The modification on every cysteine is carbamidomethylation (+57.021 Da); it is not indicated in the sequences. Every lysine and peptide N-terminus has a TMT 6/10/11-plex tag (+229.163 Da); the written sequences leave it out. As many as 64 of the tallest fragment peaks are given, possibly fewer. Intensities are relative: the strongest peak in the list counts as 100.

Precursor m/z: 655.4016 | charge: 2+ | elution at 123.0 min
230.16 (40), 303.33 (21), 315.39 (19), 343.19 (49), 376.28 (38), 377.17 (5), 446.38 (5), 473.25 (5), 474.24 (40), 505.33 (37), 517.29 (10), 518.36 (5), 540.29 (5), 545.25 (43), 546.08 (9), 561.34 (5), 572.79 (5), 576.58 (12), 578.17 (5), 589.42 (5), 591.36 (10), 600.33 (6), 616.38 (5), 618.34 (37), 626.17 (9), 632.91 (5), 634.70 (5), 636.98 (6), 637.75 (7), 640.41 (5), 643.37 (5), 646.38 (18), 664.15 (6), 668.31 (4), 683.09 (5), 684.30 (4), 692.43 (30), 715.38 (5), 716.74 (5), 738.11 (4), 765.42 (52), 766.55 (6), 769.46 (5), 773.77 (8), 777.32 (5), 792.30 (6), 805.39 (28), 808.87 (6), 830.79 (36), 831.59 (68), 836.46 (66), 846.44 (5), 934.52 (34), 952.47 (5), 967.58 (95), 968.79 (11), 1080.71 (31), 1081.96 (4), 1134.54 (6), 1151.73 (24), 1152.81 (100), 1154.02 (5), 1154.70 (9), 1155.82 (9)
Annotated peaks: 376.28 = y1 +K | 505.33 = y2 +E | 618.34 = y3 +L | 765.42 = y4 +F | 836.46 = y5 +A | 967.58 = y6 +M | 343.19 = b1 +L | 474.24 = b2 +M | 545.25 = b3 +A | 692.43 = b4 +F | 805.39 = b5 +L | 934.52 = b6 +E | 600.33 = y3-H2O | 446.38 = a2 | 517.29 = a3 | 646.38 = p-H2O²⁺ | 377.17 = y1 isotope | 546.08 = b3 isotope | 766.55 = y4 isotope
Peptide call: LMAFLEK
Certainty: very strong
PTMs: only the fixed ones
Matched intensity: 52%
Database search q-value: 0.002
From protein: General vesicular transport factor (PAPYR_4692, A0ABQ8UJJ9)
Protein's organism: Paratrimastix pyriformis
Stretches of unproven order: none

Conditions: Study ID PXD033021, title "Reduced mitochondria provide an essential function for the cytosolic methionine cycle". Origin (species): Paratrimastix pyriformis. Conditions of this sample: material: cells; tmt channels: differential centrifugation subcellular fractions (LOPIT). The sample was digested using trypsin. The measurements used Orbitrap Fusion as the mass spectrometer and CID for fragmentation. Fragments were measured at unit resolution, so match them within 0.5 m/z.